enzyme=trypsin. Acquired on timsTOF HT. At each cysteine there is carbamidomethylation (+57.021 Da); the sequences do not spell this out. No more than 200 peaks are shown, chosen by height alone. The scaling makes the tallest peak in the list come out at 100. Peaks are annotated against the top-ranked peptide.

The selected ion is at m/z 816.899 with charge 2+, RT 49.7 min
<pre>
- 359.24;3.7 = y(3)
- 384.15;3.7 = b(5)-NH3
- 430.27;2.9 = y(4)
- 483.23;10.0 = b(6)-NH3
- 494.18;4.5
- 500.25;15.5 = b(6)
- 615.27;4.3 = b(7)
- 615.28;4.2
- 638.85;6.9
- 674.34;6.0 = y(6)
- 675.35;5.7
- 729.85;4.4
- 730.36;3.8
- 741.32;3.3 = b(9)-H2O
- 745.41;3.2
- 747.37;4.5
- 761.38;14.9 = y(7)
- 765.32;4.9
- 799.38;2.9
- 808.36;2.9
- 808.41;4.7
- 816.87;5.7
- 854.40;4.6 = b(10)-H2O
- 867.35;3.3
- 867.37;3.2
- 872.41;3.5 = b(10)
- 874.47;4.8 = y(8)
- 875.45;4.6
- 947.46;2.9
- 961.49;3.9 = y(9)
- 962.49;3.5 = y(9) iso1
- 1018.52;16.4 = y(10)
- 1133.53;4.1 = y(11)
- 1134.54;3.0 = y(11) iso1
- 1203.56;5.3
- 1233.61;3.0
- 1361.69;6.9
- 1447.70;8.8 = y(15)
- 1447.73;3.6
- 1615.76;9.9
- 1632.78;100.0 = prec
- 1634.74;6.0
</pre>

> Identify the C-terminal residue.
Arginine, symbol R.

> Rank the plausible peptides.
ANSGAVDGSLSDEAALR, near certain, 99%

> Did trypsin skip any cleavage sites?
None were missed.

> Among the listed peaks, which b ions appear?
b6, b7 and b10.